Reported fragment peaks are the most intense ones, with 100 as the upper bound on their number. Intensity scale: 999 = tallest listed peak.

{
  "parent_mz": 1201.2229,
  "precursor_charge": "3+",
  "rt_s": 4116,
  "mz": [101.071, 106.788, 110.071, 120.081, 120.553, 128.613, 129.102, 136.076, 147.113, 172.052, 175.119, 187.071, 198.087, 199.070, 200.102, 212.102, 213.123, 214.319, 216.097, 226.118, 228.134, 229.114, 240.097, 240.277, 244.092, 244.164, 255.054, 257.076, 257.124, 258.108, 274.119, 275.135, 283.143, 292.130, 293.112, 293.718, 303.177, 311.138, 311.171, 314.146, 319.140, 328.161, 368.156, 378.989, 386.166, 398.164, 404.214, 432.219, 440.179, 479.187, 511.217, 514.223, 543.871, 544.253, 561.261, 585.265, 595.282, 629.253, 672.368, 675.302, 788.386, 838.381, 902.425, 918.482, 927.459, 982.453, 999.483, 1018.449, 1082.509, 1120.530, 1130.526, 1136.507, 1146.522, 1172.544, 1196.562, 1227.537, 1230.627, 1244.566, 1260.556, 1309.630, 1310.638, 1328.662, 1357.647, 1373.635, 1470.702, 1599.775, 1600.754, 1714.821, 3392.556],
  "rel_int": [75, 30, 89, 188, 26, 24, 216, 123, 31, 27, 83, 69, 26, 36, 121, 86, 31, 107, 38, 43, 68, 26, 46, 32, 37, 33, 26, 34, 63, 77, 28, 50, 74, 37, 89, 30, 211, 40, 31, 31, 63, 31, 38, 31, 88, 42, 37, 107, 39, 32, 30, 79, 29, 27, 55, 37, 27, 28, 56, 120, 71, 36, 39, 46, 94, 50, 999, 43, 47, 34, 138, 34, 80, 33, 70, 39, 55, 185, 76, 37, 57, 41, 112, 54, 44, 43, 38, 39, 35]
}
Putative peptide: ADAQQN(deam)KFNKDQQSAFYEILNM(ox)PNLNEEQR at M+1
Probability correct: 85%
Other possibilities: none
Theoretical neutral mass: 3599.6587 Da | Explained intensity: 62% | Neutral mass: 3600.647 Da (M+1 peak) | Order not shown by the fragments: A1-D2, K7-N9, K10-A15, F16-I19
Ion assignments:
101.071: Q immonium
120.081: F immonium
136.076: Y immonium
175.119: y1
187.071: b2
198.087: QS-H2O internal
200.102: AQ internal
212.102: PN internal
216.097: QS internal
228.134: LN internal
240.097: b3-H2O
244.092: QN(deam) internal
257.124: QQ internal
258.108: b3
283.143: FY-CO internal
293.112: YE internal
303.177: y2
311.138: FY internal
328.161: AQQ internal
368.156: b4-H2O
386.166: b4
432.219: y3
440.179: FYE internal
511.217: AFYE internal
514.223: b5
561.261: y4
629.253: b6
675.302: y5
788.386: y6
838.381: b15²⁺
902.425: y7
982.453: y8-NH3
999.483: y8
1018.449: b9
1146.522: y9
1196.562: y10-CH4SO
1244.566: b11-NH3
1260.556: y10
1373.635: y11

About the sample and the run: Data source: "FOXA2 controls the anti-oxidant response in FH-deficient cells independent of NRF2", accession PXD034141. Species: Mus musculus. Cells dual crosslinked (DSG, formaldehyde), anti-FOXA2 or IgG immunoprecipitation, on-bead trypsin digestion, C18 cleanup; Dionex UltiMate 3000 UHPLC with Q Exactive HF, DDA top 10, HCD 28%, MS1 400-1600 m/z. The sample: strain: Fh1-/- clone 1 cell line; material: cells; genotype: Fh1 knockout; treatment: normal IgG pull-down; time: 48 hours culture; extract: RIME immunoprecipitation, on-bead tryptic digest. Protein cleavage by trypsin. The measurements used Q Exactive HF as the mass spectrometer and HCD for fragmentation.